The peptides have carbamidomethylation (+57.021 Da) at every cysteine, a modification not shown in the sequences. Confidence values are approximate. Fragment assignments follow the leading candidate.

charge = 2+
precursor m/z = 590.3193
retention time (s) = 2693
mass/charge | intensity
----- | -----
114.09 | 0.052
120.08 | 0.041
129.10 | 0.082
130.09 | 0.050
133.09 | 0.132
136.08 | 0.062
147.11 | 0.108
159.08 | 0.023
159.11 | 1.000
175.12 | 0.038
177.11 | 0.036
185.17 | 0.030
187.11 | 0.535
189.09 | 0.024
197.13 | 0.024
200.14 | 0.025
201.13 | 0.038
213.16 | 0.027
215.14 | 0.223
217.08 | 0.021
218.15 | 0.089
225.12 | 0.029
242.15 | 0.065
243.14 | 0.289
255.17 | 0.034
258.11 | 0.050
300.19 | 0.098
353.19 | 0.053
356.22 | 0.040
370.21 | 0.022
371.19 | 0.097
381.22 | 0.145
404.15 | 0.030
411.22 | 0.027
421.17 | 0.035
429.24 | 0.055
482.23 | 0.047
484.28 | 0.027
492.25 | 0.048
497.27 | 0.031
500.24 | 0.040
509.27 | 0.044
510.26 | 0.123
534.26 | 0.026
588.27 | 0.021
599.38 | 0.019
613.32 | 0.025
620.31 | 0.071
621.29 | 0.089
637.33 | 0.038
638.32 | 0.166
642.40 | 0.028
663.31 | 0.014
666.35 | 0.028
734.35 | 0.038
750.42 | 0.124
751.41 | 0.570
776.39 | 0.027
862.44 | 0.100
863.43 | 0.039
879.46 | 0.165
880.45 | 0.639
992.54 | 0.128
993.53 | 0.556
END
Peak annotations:
129.10 y1-18
130.09 y1-17
136.08 Imm-Y
147.11 y1
159.11 a2
185.17 internal VI-28
187.11 b2
200.14 y2-18
201.13 y2-17
213.16 internal VI
215.14 internal IE-28
218.15 y2
225.12 internal IE-18
242.15 internal LQ
243.14 internal IE
258.11 internal QQ(deam)
300.19 b3
353.19 internal ELQ-18
356.22 internal IEL
371.19 internal ELQ
381.22 y3
411.22 b4-18
421.17 internal QQ(deam)Y
429.24 b4
484.28 internal IELQ
492.25 y4-18
497.27 y8^2
500.24 internal ELQQ(deam)
510.26 y4
534.26 internal LQQ(deam)Y
621.29 y5-17
638.32 y5
751.41 y6
862.44 y7-18
880.45 y7
993.53 y8
Suggested sequence: SVIELQQ(deam)YAK
How sure: 0.80
Other possibilities: SVIELQ(deam)QYAK (confidence 0.20)
Source protein: Microprocessor complex subunit DGCR8 (DGCR8, Q8WYQ5) | Organism: Homo sapiens | Precursor neutral mass: 1178.624 Da

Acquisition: Biological source: Homo sapiens. The proteins had been digested by trypsin. Fragment ions were generated by HCD.